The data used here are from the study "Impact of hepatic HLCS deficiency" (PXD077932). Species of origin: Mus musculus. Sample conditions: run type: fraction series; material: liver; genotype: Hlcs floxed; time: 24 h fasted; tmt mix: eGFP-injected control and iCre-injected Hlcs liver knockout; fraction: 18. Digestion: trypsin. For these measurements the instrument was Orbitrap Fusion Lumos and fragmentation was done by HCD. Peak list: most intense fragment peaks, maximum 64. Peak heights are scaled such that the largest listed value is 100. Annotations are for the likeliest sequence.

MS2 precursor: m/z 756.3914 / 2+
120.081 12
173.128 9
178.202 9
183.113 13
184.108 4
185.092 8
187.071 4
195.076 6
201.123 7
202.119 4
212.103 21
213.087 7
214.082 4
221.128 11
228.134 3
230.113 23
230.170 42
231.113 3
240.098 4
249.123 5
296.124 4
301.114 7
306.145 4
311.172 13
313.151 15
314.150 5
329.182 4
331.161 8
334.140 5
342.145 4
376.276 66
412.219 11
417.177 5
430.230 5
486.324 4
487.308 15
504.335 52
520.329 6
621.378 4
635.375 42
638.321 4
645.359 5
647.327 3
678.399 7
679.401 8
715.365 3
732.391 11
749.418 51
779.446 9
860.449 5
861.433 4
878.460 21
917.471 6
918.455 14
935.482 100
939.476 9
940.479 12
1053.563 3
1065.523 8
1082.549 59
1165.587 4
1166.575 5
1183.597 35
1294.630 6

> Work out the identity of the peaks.
376.276 (y(1)+ +K(+229.16)), 504.335 (y(2)+ +Q), 635.375 (y(3)+ +M), 749.418 (y(4)+ +N), 878.460 (y(5)+ +E), 935.482 (y(6)+ +G), 1082.549 (y(7)+ +F), 1183.597 (y(8)+ +T), 201.123 (b(2)+ +VT), 329.182 (b(3)+ +Q), 430.230 (b(4)+ +T), 486.324 (y(2)-H2O+), 487.308 (y(2)-NH3+), 732.391 (y(4)-NH3+), 860.449 (y(5)-H2O+), 861.433 (y(5)-NH3+), 917.471 (y(6)-H2O+), 918.455 (y(6)-NH3+), 1065.523 (y(7)-NH3+), 1165.587 (y(8)-H2O+), 1166.575 (y(8)-NH3+), 1294.630 (y(9)-NH3+), 647.327 (y(9)-H2O++), 183.113 (b(2)-H2O+), 311.172 (b(3)-H2O+), 412.219 (b(4)-H2O+), 173.128 (a(2)+), 187.071 (internal GE), 202.119 (internal TQ-CO), 212.103 (internal TQ-H2O), 221.128 (internal TF-CO), 230.113 (internal TQ), 231.113 (internal TF-H2O), 249.123 (internal TF), 301.114 (internal GEN), 306.145 (internal TFG), 313.151 (internal TQT-H2O), 331.161 (internal TQT), 334.140 (internal FGE), 120.081 (F immonium), 230.170 (intact tag)

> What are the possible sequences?
1. VTQTFGENMQK(+229.16): 99%

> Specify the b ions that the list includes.
b2, b3 and b4.